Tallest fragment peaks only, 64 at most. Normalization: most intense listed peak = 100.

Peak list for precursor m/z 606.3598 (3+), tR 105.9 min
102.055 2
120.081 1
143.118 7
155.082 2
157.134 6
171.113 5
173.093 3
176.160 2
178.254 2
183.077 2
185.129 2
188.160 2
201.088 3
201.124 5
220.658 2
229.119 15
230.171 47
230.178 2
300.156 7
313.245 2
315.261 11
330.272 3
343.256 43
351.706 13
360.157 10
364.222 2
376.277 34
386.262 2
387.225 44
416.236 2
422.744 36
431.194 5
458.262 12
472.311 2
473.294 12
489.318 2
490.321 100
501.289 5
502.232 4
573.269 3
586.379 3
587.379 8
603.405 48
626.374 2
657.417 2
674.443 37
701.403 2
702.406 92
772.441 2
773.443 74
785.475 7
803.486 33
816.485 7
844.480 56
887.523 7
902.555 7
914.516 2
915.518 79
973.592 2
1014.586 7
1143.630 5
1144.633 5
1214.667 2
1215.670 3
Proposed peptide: [+229.1629]-IPFDAAAVEAINK[+229.1629]
Reliability: secure
Mods: a TMT 6/10/11-plex tag on the N-terminus and a TMT 6/10/11-plex tag on K13
Molecular formula: C78[13C]8H139N17[15N]2O23
Precursor mass error: +4.1 ppm
Matched intensity: 85%
Backbone bonds with an ion: 11 of 12
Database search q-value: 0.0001
Taxon: Desulfitobacterium hafniense
Residues whose order the peaks leave open: P2-F3
Peak identities: 102.06 E immonium, 120.08 F immonium, 143.12 int(AV-28), 157.13 int(AI-28), 171.11 int(AV), 173.09 int(EA-28), 183.08 int(EA-18), 185.13 int(AI), 201.09 int(EA), 201.12 int(VE-28), 229.12 int(VE), 230.17 whole tag, 300.16 int(AVE), 315.26 a1, 343.26 b1, 360.16 int(PFD), 376.28 y1, 431.19 int(PFDA), 472.31 y2-18, 473.29 y2-17, 490.32 y2, 502.23 int(PFDAA), 573.27 int(PFDAAA), 586.38 y3-17, 587.38 b3, 603.41 y3, 657.42 y4-17, 674.44 y4, 702.41 b4, 773.44 b5, 785.48 y5-18, 803.49 y5, 816.49 a6, 844.48 b6, 887.52 a7, 902.56 y6, 915.52 b7, 973.59 y7, 1014.59 b8, 1143.63 b9, 1144.63 b9 iso1, 1214.67 b10

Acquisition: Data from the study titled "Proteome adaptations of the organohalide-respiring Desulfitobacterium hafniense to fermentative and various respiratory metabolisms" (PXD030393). The sample derives from Desulfitobacterium hafniense DCB-2. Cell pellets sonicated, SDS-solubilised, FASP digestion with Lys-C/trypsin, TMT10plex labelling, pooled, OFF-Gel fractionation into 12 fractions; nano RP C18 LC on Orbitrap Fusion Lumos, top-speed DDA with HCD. Recorded for this sample: strain: DCB-2; material: cells; extract: OFF-Gel peptide fraction; fraction: 01. The digest was prepared with trypsin. Setup: Orbitrap Fusion Lumos, HCD.